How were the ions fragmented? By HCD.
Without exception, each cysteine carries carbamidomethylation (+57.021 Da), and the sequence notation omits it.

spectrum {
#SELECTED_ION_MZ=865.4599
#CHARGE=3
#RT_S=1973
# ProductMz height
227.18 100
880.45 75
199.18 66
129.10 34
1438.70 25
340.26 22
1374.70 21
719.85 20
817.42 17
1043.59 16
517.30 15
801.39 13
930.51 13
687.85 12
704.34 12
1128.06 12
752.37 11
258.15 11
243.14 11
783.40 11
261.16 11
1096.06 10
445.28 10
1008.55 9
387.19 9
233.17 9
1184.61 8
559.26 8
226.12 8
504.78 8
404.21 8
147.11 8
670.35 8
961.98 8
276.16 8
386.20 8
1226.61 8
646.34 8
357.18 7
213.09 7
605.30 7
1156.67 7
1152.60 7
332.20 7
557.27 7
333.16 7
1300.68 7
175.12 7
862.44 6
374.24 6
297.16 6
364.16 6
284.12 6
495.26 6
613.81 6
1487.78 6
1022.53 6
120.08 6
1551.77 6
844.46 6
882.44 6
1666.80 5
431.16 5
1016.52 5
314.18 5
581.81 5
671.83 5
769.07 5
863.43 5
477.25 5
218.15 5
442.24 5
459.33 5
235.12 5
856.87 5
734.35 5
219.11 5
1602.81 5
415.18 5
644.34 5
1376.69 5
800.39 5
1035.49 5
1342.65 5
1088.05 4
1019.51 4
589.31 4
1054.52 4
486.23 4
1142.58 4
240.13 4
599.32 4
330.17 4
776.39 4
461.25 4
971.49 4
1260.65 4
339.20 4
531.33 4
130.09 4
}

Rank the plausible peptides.
ILIFANKQDLPDAM(+15.99)KPHEIQEK (99%)

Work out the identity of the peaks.
120.08 is Imm-F; 129.10 is y(1)-H2O; 130.09 is y(1)-NH3; 147.11 is y(1); 199.18 is a(2); 213.09 is int(PD); 219.11 is int(FA); 227.18 is b(2); 233.17 is int(IF-CO); 235.12 is int(PH); 243.14 is int(NK); 258.15 is y(2)-H2O; 261.16 is int(IF); 276.16 is y(2); 284.12 is int(PDA); 314.18 is int(ANK); 332.20 is int(IFA); 333.16 is int(FAN); 340.26 is b(3); 357.18 is int(QDL); 364.16 is int(PHE); 374.24 is int(LIF); 386.20 is y(3)-H2O; 387.19 is y(3)-NH3; 404.21 is y(3); 431.16 is int(PDAM(+15.99)); 442.24 is int(ANKQ); 445.28 is int(LIFA); 461.25 is int(FANK); 477.25 is int(PHEI); 486.23 is int(NKQD); 504.78 is y(8)++; 517.30 is y(4); 559.26 is int(PDAM(+15.99)K); 581.81 is y(10)-CH4SO++; 605.30 is y(10)-NH3++; 613.81 is y(10)++; 646.34 is y(5); 687.85 is y(12)-CH4SO++; 719.85 is y(12)++; 734.35 is int(PHEIQE); 752.37 is y(19)+++; 776.39 is y(13)++; 783.40 is y(6); 862.44 is y(7)-H2O; 863.43 is y(7)-NH3; 880.45 is y(7); 961.98 is y(16)++; 1008.55 is y(8); 1022.53 is y(18)-CH4SO++; 1043.59 is b(9); 1054.52 is y(18)++; 1096.06 is y(19)-CH4SO++; 1128.06 is y(19)++; 1152.60 is y(20)-CH4SO++; 1156.67 is b(10); 1184.61 is y(20)++; 1226.61 is y(10); 1374.70 is y(12)-CH4SO; 1438.70 is y(12); 1487.78 is y(13)-CH4SO; 1551.77 is y(13); 1602.81 is y(14)-CH4SO; 1666.80 is y(14)